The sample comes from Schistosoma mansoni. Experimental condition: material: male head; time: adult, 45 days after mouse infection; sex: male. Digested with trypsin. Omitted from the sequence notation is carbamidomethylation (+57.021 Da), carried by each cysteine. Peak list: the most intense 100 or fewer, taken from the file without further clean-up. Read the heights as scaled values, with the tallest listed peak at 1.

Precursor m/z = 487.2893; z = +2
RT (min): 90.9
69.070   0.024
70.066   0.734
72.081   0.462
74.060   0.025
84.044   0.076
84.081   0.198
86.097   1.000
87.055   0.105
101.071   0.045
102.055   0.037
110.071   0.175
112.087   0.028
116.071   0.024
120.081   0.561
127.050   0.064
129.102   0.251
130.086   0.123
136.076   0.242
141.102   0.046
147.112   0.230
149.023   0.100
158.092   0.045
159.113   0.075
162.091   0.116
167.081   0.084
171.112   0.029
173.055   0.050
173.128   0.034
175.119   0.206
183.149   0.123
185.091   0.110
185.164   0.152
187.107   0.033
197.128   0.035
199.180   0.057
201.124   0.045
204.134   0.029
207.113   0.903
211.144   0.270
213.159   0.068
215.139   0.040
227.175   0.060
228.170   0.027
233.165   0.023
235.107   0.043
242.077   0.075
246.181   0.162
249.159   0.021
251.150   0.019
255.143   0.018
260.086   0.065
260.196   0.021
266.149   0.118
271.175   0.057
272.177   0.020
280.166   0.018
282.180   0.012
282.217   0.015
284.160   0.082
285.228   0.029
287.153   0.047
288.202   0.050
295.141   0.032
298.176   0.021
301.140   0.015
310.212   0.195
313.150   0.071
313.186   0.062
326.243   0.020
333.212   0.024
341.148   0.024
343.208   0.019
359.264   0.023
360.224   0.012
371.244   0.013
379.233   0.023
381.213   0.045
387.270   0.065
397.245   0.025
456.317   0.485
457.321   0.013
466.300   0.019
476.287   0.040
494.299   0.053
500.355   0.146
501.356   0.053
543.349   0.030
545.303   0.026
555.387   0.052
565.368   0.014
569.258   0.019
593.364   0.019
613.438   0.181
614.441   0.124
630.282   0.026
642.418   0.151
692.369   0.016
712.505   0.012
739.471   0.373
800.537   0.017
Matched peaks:
y1	147.112
y2	246.181
y3	359.264
y4	456.317
y5	555.387
y6	642.418
y7	739.471
b2	235.107
y1-H2O	129.102
y1-NH3	130.086
y2-H2O	228.170
a2	207.113
SV-CO internal	159.113
PS-H2O internal	167.081
PL-CO internal	183.149
PS internal	185.091
LV-CO internal	185.164
SV internal	187.107
VP internal	197.128
PL internal	211.144
LV internal	213.159
PSV-H2O internal	266.149
PSV internal	284.160
VPL internal	310.212
PSVP internal	381.213
SVPL internal	397.245
PSVPL internal	494.299
PSVPLV internal	593.364
immonium P	70.066
immonium V	72.081
immonium K-NH3	84.081
immonium L/I	86.097
immonium F	120.081
y4 13C	457.321
Putative peptide: SFPSVPLVK
Probability: 99%
Molecular formula: C47H76N10O12; Calculated mass: 972.5644 Da; Explained intensity: 69%; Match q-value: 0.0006; Protein: UTP--glucose-1-phosphate uridylyltransferase (A0A3Q0KM39); Position in protein: 429-437; Protein's organism: Schistosoma mansoni; Order not shown by the fragments: S1-F2